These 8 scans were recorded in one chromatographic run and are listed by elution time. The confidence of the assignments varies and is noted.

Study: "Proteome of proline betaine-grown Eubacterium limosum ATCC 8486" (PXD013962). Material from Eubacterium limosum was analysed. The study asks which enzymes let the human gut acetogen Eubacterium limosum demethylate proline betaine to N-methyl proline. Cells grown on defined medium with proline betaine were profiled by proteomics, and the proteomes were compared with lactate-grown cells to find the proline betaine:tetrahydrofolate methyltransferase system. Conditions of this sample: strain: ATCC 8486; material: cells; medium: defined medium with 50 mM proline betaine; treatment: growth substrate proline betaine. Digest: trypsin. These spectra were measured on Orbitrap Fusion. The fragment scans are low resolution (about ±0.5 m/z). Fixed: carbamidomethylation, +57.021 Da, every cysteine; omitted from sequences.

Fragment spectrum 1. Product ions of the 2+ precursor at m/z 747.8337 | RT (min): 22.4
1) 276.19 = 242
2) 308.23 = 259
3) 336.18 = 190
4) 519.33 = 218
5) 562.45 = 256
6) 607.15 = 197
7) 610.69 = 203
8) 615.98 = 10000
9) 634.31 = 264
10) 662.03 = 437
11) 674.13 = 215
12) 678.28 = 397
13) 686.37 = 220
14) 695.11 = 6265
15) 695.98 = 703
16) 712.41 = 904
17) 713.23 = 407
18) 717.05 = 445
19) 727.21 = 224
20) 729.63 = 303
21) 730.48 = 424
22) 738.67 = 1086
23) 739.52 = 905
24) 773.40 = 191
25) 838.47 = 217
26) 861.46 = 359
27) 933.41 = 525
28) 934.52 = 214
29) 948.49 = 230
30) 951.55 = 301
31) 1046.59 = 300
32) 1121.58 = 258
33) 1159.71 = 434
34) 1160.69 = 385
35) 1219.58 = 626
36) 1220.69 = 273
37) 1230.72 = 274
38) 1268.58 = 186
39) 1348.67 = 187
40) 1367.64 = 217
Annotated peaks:
* 276.19 = y2
* 634.31 = y5
* 1230.72 = y11
* 615.98 = y11 2+
* 861.46 = b8
* 1219.58 = b11
* 738.67 = p-H2O 2+
* 1220.69 = b11 M+1
ID: YTPGQAENN[+0.9840]GWTR
Estimated confidence: 0.55

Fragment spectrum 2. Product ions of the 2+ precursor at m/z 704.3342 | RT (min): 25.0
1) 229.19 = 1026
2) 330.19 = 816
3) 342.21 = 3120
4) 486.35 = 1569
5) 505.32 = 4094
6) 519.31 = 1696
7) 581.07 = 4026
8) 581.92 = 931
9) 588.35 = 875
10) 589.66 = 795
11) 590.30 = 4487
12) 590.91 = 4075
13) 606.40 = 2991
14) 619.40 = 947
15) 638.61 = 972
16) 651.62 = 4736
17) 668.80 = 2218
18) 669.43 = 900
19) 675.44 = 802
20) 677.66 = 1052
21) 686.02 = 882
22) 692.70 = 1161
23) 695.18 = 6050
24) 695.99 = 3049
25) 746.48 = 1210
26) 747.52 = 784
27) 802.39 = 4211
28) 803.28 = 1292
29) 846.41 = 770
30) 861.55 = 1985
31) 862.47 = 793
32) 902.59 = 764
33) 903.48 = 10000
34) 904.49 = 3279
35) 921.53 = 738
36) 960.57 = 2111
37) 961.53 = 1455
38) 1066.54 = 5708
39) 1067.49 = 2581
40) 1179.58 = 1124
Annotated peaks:
* 802.39 = y7
* 903.48 = y8
* 1066.54 = y9
* 1179.58 = y10
* 590.30 = y10 2+
* 229.19 = b2
* 342.21 = b3
* 505.32 = b4
* 606.40 = b5
* 588.35 = b5-H2O
* 675.44 = a6
* 695.18 = p-H2O 2+
* 803.28 = y7 M+1
* 904.49 = y8 M+1
* 1067.49 = y9 M+1
ID: DILYTPNEEN[+0.9840]AK
Estimated confidence: 0.55
Could also be: DILYTPN[+0.9840]EENAK (confidence 0.30)
Too few site-determining ions to place the modification firmly.

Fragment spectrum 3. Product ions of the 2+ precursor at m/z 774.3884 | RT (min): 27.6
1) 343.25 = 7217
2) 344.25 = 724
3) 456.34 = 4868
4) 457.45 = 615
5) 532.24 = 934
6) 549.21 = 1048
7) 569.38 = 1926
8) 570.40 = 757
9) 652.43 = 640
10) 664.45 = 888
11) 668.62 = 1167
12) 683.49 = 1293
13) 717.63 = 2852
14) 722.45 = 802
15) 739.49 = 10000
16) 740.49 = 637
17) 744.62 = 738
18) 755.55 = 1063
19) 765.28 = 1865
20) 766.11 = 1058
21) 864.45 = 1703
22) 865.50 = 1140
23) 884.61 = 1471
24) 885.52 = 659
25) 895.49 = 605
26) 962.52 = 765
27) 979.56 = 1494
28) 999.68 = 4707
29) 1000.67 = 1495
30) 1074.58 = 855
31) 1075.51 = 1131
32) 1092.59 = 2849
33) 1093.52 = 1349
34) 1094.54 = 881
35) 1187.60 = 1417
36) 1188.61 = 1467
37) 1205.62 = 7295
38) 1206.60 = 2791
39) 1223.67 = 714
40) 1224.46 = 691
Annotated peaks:
* 343.25 = y3
* 456.34 = y4
* 569.38 = y5
* 668.62 = y6
* 884.61 = y8
* 999.68 = y9
* 549.21 = b5
* 765.28 = b7
* 979.56 = b9
* 1092.59 = b10
* 1205.62 = b11
* 532.24 = b5-NH3
* 962.52 = b9-NH3
* 1074.58 = b10-H2O
* 1075.51 = b10-NH3
* 1187.60 = b11-H2O
* 1188.61 = b11-NH3
* 664.45 = b6 or y12 2+
* 457.45 = y4 M+1
* 570.40 = y5 M+1
* 766.11 = b7 M+1
* 885.52 = y8 M+1
* 1000.67 = y9 M+1
* 1093.52 = b10 M+1
* 1206.60 = b11 M+1
ID: YGN[+0.9840]NVDTDVIIPAR
Estimated confidence: 0.65
Could also be: YGNN[+0.9840]VDTDVIIPAR (confidence 0.30)
Too few site-determining ions to place the modification firmly.

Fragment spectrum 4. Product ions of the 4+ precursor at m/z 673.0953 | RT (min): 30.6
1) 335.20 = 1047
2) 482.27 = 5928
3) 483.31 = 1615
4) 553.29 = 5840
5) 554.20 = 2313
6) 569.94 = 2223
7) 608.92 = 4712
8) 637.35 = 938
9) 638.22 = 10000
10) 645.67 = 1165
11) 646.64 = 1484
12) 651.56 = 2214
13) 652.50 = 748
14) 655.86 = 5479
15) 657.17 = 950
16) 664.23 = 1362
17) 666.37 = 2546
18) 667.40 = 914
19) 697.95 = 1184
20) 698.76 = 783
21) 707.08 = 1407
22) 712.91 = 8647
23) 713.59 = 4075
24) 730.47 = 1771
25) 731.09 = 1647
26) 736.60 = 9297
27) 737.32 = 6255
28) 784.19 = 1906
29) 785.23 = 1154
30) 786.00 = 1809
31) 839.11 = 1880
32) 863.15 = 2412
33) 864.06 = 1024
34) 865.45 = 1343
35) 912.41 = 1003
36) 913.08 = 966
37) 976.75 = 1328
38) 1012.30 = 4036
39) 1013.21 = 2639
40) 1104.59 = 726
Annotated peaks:
* 335.20 = y2
* 482.27 = y3
* 553.29 = y4
* 666.37 = y5
* 737.32 = y6
* 865.45 = y7
* 784.19 = b14 2+
* 863.15 = b16 2+
* 912.41 = b17 2+
* 608.92 = b17 3+
* 976.75 = b18 2+
* 651.56 = b18 3+
* 1012.30 = b19 2+
* 712.91 = b20 3+
* 736.60 = b21 3+
* 839.11 = b23 3+
* 483.31 = y3 M+1
* 554.20 = y4 M+1
* 667.40 = y5 M+1
ID: KNDPFLEHTGVQTVTGVQALAFCR with an M+1 precursor
Estimated confidence: 0.90

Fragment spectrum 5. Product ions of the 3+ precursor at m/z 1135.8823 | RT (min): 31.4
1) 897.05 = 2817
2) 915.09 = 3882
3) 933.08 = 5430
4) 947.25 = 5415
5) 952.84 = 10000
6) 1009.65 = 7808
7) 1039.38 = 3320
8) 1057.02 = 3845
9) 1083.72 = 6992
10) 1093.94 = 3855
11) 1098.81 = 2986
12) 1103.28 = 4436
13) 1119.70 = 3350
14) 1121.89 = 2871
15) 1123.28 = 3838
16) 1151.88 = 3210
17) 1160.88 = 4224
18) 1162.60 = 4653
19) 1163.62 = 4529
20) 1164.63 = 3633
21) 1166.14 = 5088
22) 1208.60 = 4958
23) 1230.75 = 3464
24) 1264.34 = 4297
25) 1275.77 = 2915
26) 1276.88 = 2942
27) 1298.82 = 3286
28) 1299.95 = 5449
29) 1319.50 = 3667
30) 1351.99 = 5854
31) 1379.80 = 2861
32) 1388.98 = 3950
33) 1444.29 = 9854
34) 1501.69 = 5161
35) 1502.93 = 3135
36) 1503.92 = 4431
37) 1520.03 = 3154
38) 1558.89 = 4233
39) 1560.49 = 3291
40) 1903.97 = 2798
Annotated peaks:
* 1162.60 = y10
* 1275.77 = y11
* 1388.98 = y12
* 1503.92 = y13
* 1903.97 = y18
* 952.84 = y18 2+
* 1103.28 = y21 2+
* 1501.69 = b15
* 1558.89 = b16
* 1121.89 = b23 2+
* 1351.99 = b27 2+
* 1276.88 = y11 M+1
ID: ALSYLAHSSGVNGMIGGQTGDILSENEAINEEK with an M+1 precursor
Estimated confidence: 0.55
Could also be: ALSYLAHSSGVN[+0.9840]GMIGGQTGDILSENEAINEEK (confidence 0.30)
Either deamidation, or the instrument picked a heavier isotope.

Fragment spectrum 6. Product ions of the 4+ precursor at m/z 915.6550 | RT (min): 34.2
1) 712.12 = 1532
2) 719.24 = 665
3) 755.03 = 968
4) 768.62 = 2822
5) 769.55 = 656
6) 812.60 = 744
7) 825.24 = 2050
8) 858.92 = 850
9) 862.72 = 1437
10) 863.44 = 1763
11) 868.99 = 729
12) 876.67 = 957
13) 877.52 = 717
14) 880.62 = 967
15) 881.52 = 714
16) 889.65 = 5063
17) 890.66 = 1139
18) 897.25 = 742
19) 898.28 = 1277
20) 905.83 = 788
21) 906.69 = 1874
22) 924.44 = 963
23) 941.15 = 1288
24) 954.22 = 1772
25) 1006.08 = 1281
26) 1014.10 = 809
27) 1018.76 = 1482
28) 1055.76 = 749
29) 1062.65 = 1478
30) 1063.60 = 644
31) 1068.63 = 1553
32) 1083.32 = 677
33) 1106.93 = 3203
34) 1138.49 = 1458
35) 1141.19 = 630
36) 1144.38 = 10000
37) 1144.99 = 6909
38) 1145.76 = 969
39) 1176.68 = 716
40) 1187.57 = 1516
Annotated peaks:
* 712.12 = y12 2+
* 768.62 = y13 2+
* 889.65 = y15 2+
* 954.22 = y16 2+
* 1018.76 = y17 2+
* 1083.32 = y18 2+
* 1014.10 = y25 3+
* 1106.93 = y27 3+
* 1144.38 = y28 3+
* 812.60 = b13 2+
* 1006.08 = b16 2+
* 1062.65 = b17 2+
* 1176.68 = b19 2+
* 863.44 = a7
* 880.62 = y22 3+ or y15-H2O 2+
ID: VELDYDREDEDDEEEELIDDM[+15.9949]IKDDITNVK with an M+1 precursor
Estimated confidence: 0.98

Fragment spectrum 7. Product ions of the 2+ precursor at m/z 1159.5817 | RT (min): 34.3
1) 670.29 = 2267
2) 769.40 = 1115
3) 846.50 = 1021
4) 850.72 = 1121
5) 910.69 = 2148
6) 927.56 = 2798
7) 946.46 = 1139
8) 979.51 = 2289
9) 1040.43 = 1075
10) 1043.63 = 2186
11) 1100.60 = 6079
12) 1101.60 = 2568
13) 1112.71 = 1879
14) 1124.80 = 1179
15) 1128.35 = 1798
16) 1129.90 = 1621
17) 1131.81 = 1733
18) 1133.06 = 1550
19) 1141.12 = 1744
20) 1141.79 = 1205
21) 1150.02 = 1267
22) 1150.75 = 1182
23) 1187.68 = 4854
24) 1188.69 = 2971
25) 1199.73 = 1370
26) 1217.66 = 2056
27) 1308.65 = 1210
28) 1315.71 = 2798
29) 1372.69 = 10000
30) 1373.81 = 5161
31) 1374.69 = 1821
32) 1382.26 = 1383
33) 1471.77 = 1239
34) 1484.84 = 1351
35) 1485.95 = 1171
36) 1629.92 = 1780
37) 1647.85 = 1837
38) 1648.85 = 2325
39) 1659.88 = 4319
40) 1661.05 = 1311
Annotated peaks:
* 670.29 = y6
* 946.46 = y8
* 1043.63 = y9
* 1100.60 = y10
* 1187.68 = y11
* 1315.71 = y13
* 1372.69 = y14
* 1471.77 = y15
* 1659.88 = y17
* 846.50 = b9
* 1217.66 = b14
* 1484.84 = b17
* 1647.85 = b18
* 927.56 = b10-H2O
* 1112.71 = b13-H2O
* 1199.73 = b14-H2O
* 1629.92 = b18-H2O
* 1150.02 = p-H2O 2+
* 1101.60 = y10 M+1
* 1188.69 = y11 M+1
* 1373.81 = y14 M+1
* 1485.95 = b17 M+1
* 1648.85 = b18 M+1
* 1661.05 = y17 M+1
ID: GVGMTLVSTVGGASGPLYGTAFM[+15.9949]K with an M+1 precursor
Estimated confidence: 0.90

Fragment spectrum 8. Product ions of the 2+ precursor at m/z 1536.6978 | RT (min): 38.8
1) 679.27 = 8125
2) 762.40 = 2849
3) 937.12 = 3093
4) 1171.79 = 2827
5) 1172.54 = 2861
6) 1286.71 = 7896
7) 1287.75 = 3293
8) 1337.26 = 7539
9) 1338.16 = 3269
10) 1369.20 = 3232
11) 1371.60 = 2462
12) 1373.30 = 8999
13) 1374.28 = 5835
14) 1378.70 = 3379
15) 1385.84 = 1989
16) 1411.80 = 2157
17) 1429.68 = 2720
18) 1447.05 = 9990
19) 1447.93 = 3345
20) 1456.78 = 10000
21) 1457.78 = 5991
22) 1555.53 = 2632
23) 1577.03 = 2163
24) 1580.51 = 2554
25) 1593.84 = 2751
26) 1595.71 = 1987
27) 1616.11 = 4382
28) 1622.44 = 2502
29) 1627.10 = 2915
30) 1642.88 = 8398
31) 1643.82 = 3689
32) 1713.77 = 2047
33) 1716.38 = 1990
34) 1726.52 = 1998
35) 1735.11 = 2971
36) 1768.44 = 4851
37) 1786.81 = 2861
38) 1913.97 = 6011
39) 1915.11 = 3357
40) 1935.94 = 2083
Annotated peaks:
* 679.27 = y5
* 1171.79 = y9
* 1286.71 = y10
* 1385.84 = y11
* 1456.78 = y12
* 1642.88 = y14
* 1913.97 = y17
* 1371.60 = y25 2+
* 762.40 = b8
* 1429.68 = b15
* 1411.80 = b15-H2O
* 1287.75 = y10 M+1
* 1457.78 = y12 M+1
* 1643.82 = y14 M+1
* 1915.11 = y17 M+1
ID: GDSASNDDPIADGTLSVAVDDTYLPMEFR with an M+1 precursor
Estimated confidence: 0.90